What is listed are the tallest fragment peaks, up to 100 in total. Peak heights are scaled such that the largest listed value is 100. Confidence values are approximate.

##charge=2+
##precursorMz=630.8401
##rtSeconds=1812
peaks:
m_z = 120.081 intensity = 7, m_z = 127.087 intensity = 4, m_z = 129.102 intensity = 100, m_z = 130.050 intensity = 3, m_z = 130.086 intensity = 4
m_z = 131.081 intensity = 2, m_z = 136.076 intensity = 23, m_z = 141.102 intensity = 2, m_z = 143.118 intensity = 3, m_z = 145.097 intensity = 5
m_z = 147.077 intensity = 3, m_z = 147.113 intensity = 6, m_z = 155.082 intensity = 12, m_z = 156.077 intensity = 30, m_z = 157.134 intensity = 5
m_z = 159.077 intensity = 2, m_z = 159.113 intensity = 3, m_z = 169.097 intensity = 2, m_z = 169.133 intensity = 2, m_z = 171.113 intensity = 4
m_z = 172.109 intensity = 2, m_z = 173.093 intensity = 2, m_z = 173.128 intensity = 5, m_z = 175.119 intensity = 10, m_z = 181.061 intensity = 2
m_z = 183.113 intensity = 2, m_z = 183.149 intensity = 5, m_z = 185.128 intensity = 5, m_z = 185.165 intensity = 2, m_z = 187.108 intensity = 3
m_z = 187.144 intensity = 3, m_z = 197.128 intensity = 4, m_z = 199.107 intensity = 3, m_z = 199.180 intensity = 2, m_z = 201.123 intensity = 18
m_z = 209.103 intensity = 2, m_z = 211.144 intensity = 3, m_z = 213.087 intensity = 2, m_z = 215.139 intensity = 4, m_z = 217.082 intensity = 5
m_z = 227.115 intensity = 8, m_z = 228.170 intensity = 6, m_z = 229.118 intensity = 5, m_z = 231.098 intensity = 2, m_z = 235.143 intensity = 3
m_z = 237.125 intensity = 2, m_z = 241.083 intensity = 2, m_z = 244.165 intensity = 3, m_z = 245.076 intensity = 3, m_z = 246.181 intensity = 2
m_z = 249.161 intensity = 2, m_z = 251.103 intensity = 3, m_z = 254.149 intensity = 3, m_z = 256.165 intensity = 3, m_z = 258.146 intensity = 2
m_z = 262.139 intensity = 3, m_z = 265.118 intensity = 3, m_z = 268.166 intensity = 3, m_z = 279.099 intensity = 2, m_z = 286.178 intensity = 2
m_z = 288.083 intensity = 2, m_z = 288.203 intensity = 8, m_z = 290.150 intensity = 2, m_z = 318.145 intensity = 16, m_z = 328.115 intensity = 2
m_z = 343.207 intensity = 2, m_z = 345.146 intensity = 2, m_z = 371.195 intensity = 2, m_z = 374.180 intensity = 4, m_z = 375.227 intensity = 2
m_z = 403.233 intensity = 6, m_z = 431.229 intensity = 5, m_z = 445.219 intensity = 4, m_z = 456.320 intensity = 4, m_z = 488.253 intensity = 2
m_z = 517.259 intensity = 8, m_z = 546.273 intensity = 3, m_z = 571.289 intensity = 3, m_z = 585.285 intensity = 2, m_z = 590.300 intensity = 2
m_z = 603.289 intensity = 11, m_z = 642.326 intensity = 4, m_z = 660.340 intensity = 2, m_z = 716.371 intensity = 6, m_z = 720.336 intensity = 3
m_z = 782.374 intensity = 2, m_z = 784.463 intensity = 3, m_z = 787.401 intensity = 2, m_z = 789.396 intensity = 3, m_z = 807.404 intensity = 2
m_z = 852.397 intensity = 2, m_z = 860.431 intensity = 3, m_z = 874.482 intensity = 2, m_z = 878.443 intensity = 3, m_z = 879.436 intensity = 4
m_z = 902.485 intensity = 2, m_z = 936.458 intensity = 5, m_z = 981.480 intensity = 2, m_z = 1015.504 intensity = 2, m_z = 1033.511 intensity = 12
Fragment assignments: 120.081: immonium F; 136.076: immonium Y; 156.077: y(1); 209.103: y(2)-H2O; 211.144: b(2)-NH3; 227.115: y(2); 228.170: b(2); 290.150: int AFA; 318.145: int PGY; 374.180: y(3); 431.229: int PGYL; 445.219: y(4); 488.253: int PGYLG; 517.259: y(10)++; 546.273: y(5); 603.289: y(6); 716.371: y(7); 879.436: y(8); 936.458: y(9); 1015.504: y(10)-H2O; 1033.511: y(10)
Sequence: VKPGYLGTAFAH (confidence 99%)
Elemental formula: C60H89N15O15; Calculated monoisotopic mass: 1259.6663 Da; Mass error: -0.5 ppm; Matched intensity: 32%; Backbone bonds with an ion: 10 of 11; Protein: Acyl-coenzyme A synthetase ACSM2, mitochondrial (Acsm2, Q8K0L3); Location: 379-390; Protein's organism: Mus musculus; Observed mass: 1259.666 Da; Specificity: one end was not made by the enzyme; Residues the ladder does not order: V1-K2

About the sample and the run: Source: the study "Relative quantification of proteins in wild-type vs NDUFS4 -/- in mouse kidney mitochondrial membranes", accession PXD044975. Species of origin: Mus musculus. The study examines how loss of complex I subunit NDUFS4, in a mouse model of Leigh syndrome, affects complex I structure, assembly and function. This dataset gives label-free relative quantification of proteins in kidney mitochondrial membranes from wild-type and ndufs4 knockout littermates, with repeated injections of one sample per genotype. Recorded for this sample: material: kidney mitochondrial membranes; genotype: wild type; health: healthy; time: age 4-5 weeks. Digestion of the proteins employed trypsin. Measured on Q Exactive HF (HCD).